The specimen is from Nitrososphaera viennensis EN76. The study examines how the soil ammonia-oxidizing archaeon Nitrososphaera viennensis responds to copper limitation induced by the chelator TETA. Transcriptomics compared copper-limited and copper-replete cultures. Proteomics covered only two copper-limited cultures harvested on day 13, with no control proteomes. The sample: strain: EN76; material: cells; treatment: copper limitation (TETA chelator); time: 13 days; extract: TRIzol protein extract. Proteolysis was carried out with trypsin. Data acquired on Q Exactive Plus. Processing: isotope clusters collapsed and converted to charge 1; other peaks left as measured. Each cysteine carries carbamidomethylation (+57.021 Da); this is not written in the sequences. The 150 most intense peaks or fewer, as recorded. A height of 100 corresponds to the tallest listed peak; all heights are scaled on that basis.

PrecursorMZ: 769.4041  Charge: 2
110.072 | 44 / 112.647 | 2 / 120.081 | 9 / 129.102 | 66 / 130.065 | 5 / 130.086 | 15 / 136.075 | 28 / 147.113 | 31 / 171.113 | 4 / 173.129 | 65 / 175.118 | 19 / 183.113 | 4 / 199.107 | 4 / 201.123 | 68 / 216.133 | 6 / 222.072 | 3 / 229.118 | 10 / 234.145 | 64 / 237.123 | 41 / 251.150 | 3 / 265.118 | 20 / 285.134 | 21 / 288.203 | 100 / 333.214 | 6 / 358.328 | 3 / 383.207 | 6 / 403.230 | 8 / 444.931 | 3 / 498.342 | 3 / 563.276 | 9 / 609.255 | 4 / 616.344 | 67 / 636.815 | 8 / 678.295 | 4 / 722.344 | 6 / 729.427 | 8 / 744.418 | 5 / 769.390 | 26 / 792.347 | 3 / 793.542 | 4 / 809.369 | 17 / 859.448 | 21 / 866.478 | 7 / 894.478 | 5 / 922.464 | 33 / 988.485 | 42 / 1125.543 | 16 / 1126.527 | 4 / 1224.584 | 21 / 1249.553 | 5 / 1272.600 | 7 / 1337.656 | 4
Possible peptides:
#1 SLIDNEHLPWVSK: near certain, 99%
Mods: none
Molecular formula: C70H108N18O21
Protein match: Phosphoglycerate kinase (pgk, A0A060HG26)
Location: 243-255
Taxon: Nitrososphaera viennensis
Order not shown by the fragments: S1-L2, D4-E6, P9-W10
Annotated peaks:
- 110.072: imm H
- 129.102: y1-H2O
- 130.086: y1-NH3
- 147.113: y1
- 173.129: a2
- 183.113: b2-H2O
- 201.123: b2
- 216.133: y2-H2O
- 229.118: ID internal
- 234.145: y2
- 251.150: HL internal
- 333.214: y3
- 383.207: PWV internal
- 616.344: y5
- 729.427: y6
- 792.347: b7-NH3
- 809.369: b7
- 866.478: y7
- 922.464: b8
- 1224.584: y10